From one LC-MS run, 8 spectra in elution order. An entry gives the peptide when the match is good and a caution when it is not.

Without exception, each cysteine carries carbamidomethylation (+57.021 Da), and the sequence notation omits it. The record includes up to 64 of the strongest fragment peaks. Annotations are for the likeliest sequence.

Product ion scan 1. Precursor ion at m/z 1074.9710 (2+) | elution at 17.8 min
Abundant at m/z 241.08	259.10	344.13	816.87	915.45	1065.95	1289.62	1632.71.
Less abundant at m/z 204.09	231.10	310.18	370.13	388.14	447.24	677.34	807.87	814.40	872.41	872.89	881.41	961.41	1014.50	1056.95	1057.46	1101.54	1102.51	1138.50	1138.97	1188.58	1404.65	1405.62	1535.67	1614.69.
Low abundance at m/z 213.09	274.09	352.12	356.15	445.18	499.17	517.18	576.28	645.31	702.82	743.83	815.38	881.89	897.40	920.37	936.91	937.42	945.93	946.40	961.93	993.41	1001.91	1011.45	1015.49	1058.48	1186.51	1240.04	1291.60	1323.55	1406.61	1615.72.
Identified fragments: y(14) 2+ = 816.87; y(14) = 1632.71; precursor-H2O 2+ = 1065.95; b(2) = 259.10; y(11) = 1289.62; y(7) = 915.45; b(2)-H2O = 241.08; PMD internal = 344.13; y(10) = 1188.58; b(3)-H2O = 370.13; y(12) = 1404.65; y(6) = 814.40; b(3) = 388.14; y(9) = 1101.54; y(15)-H2O 2+ = 872.41; y(2) = 310.18; y(3) = 447.24; y(5) = 677.34; y(15)-NH3 2+ = 872.89; y(14)-H2O 2+ = 807.87; y(8) = 1014.50; y(15) 2+ = 881.41; a(2) = 231.10; y(13) = 1535.67; b(4) = 517.18; y(16) 2+ = 945.93; PMDT internal = 445.18; y(4) = 576.28; y(14)-NH3 = 1615.72; y(16)-NH3 2+ = 937.42; b(4)-H2O = 499.17; y(12) 2+ = 702.82; b(17) 2+ = 1001.91; y(16)-H2O 2+ = 936.91; b(16) 2+ = 920.37; y(11) 2+ = 645.31
ID: EEEEPMDTSSVTHTEHYK
Probability correct: 99%
Monoisotopic mass: 2147.8953 Da | Explained intensity: 76% | Cleavages seen: 16 of 17 | Taxon: Homo sapiens | Precursor neutral mass: 2147.927 Da | Residues whose order the peaks leave open: none

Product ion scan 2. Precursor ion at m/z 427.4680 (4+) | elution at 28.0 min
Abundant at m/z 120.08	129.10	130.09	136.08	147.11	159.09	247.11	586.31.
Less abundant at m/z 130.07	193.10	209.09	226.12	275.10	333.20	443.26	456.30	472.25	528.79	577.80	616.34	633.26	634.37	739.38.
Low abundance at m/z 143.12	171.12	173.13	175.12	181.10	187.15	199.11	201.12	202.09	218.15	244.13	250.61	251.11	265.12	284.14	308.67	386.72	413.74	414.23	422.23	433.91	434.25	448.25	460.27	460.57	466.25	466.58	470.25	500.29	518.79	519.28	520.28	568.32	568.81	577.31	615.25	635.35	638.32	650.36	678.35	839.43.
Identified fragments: y(1)-H2O = 129.10; imm(Y) = 136.08; y(1) = 147.11; imm(W) = 159.09; y(9) 2+ = 586.31; y(1)-NH3 = 130.09; y(6) 2+ = 443.26; y(11) 3+ = 472.25; y(8) 2+ = 528.79; y(2) = 333.20; y(4) = 616.34; y(9)-NH3 2+ = 577.80; b(2)-H2O = 275.10; b(5)-H2O = 633.26; DK internal = 244.13; y(7) 2+ = 500.29; y(3) = 519.28; y(5) 2+ = 386.72; y(10) 3+ = 433.91; y(10) 2+ = 650.36; a(2) = 265.12; y(8)-NH3 2+ = 520.28; y(4) 2+ = 308.67; y(9)-H2O 2+ = 577.31
ID: EYDKDGNLRPWWK
Probability correct: 99%
Monoisotopic mass: 1705.8213 Da | Explained intensity: 54% | Cleavages seen: 11 of 12 | Taxon: Homo sapiens | Precursor neutral mass: 1705.843 Da | Residues whose order the peaks leave open: E1-Y2

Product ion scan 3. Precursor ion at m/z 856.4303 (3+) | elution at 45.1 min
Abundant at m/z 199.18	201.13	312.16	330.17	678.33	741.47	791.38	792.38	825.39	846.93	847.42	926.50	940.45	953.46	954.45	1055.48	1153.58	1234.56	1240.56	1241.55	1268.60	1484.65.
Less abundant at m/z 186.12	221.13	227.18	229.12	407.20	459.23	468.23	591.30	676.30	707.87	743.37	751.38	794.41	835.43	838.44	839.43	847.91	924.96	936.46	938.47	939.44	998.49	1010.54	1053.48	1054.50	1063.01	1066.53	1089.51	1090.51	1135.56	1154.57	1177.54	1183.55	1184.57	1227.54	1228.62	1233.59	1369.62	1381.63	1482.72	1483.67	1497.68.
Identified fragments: y(7) = 825.39; y(8) = 953.46; y(6) = 678.33; b(2) = 201.13; b(3)-H2O = 312.16; b(3) = 330.17; y(10) = 1153.58; y(15)-H2O 2+ = 847.42; y(11) = 1268.60; b(9)-H2O = 1054.50; y(5) = 591.30; y(15)-NH3 2+ = 847.91; b(16)-H2O 2+ = 936.46; y(17) 2+ = 998.49; y(10)-H2O = 1135.56; y(18) 2+ = 1063.01; b(13) 2+ = 751.38; y(16) 2+ = 924.96; y(4)-H2O = 459.23; y(8)-H2O 2+ = 468.23; y(9) = 1066.53
ID: ISELEFHTDKVDSIQFSNTSNR
Probability correct: 90%
Monoisotopic mass: 2566.2300 Da | Explained intensity: 37% | Cleavages seen: 12 of 21 | Taxon: Homo sapiens | Precursor neutral mass: 2566.269 Da | Residues whose order the peaks leave open: I1-S2, H7-V11, N18-R22

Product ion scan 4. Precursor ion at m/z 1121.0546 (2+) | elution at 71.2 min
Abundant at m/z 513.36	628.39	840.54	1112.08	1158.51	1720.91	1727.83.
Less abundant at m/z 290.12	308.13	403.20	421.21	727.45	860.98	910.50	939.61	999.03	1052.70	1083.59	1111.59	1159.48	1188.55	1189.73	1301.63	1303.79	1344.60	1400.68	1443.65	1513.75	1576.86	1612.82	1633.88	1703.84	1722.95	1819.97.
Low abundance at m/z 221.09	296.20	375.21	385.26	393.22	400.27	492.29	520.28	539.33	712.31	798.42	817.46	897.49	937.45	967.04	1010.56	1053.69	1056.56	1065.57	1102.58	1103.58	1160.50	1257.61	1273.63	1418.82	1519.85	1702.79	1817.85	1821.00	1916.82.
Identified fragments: y(9) = 1158.51; y(11) = 1344.60; b(10) = 1083.59; y(12) = 1443.65; y(14) = 1702.79; y(3) = 375.21; b(10)-H2O = 1065.57; b(8) = 897.49; b(7) = 798.42; y(16) = 1916.82; b(5) = 539.33
ID: KPVVDCVVSVPCFYTDAER
Probability correct: 90%
Monoisotopic mass: 2240.0606 Da | Explained intensity: 12% | Cleavages seen: 6 of 18 | Taxon: Homo sapiens | Precursor neutral mass: 2240.095 Da | Residues whose order the peaks leave open: K1-V3, V4-D5, C6-V7, S9-V10, P11-D16, A17-R19
Probably mixed in: GYSLVSGGTDNHLVLVDLRPK, 2+, precursor 1120.62. Ions: b(2) = 221.09; b(3) = 308.13; y(3) = 400.27; b(4) = 421.21; y(4) = 513.36; b(5) = 520.28; y(5) = 628.39; y(6) = 727.45; y(7) = 840.54; y(9) = 1052.70; b(13) = 1301.63; y(11) = 1303.79; y(12) = 1418.82

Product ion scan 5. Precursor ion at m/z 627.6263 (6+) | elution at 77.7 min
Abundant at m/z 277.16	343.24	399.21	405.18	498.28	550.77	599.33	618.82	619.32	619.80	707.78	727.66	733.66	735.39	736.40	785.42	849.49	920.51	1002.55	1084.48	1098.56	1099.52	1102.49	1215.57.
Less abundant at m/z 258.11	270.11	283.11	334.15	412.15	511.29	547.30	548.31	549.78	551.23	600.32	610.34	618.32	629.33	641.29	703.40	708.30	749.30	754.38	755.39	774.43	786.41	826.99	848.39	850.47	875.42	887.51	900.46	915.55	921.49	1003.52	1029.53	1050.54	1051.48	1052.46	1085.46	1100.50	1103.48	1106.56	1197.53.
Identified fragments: y(18) 3+ = 733.66; y(3) = 399.21; y(4) = 498.28; y(9) = 1098.56; b(9) = 1102.49; y(5) = 599.33; y(6) = 785.42; b(10) = 1215.57; b(9)-H2O = 1084.48; b(10)-H2O = 1197.53; y(9) 2+ = 549.78; b(9)-NH3 = 1085.46; b(4)-H2O = 412.15; b(3)-H2O = 283.11
ID: EGNELYHCVIYLAPGDYHCFHSPTDWTVSHR
Probability correct: 60%
Precursor neutral mass: 3759.714 Da

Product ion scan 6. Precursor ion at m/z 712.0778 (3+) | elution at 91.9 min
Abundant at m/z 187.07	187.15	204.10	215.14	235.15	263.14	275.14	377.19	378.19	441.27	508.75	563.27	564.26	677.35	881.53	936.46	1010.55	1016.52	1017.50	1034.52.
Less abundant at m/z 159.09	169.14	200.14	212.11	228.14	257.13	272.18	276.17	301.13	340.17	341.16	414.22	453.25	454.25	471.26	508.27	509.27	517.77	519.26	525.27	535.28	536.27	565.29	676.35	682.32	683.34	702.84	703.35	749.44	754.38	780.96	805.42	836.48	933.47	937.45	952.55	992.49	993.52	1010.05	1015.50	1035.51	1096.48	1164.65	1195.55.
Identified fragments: y(8) = 881.53; y(9) = 1010.55; y(2) = 272.18; b(11)-H2O = 993.52; b(5)-H2O = 453.25; b(5) = 471.26
ID: LGAQTPVGVSTLEPGQTLLPR
Probability correct: 60%
Precursor neutral mass: 2133.212 Da

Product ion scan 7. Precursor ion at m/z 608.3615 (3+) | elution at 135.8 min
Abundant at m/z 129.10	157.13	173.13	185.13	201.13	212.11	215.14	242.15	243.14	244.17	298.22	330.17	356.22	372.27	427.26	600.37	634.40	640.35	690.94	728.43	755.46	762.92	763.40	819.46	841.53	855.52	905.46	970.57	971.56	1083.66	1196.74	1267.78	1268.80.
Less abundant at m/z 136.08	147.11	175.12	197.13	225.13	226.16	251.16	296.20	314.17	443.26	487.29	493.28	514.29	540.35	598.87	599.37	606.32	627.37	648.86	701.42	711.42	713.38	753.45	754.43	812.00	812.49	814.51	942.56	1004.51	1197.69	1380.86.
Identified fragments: y(3) 2+ = 173.13; b(5) = 640.35; y(1)-H2O = 129.10; b(4) = 493.28; y(1) = 147.11; y(6) = 701.42; y(7) = 814.51; b(2) = 251.16
ID: HLELFLQQLQEVVVK
Probability correct: 90%
Monoisotopic mass: 1822.0353 Da | Explained intensity: 14% | Cleavages seen: 7 of 14 | Taxon: Homo sapiens | Precursor neutral mass: 1822.063 Da | Residues whose order the peaks leave open: H1-L2, E3-L4, L6-Q8, Q10-V12

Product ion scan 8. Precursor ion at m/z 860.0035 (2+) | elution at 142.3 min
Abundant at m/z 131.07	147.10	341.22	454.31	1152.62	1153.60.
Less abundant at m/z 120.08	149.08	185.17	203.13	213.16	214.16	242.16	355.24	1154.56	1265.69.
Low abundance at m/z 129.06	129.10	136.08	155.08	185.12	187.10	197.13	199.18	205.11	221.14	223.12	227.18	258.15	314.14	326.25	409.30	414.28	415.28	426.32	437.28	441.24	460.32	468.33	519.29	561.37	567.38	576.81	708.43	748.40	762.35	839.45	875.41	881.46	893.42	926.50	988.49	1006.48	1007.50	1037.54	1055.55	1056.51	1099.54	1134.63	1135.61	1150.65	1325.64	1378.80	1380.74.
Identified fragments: y(10) = 1152.62; b(3) = 341.22; b(4) = 454.31; y(11) = 1265.69; b(2) = 213.16; LQI internal = 355.24; imm(F) = 120.08; a(2) = 185.17; y(12) = 1378.80; y(8) = 926.50; y(1)-H2O = 129.10; LQII internal = 468.33; y(9)-H2O = 1037.54; b(5) = 567.38; y(9) = 1055.55; y(6) = 708.43; b(4)-NH3 = 437.28; y(10) 2+ = 576.81; y(5) = 561.37; PES internal = 314.14; y(4) = 460.32
ID: VLQIIPESMFTSLLK
Probability correct: 99%
Monoisotopic mass: 1717.9688 Da | Explained intensity: 44% | Cleavages seen: 9 of 14 | Taxon: Homo sapiens | Precursor neutral mass: 1717.992 Da | Residues whose order the peaks leave open: V1-L2, S8-M9, S12-K15

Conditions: Sample organism: Homo sapiens. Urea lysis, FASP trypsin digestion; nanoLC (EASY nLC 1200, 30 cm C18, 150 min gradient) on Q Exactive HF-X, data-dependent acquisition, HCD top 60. Recorded for this sample: strain: HK-2; material: cells. The protease used was trypsin. Fragmentation used: HCD.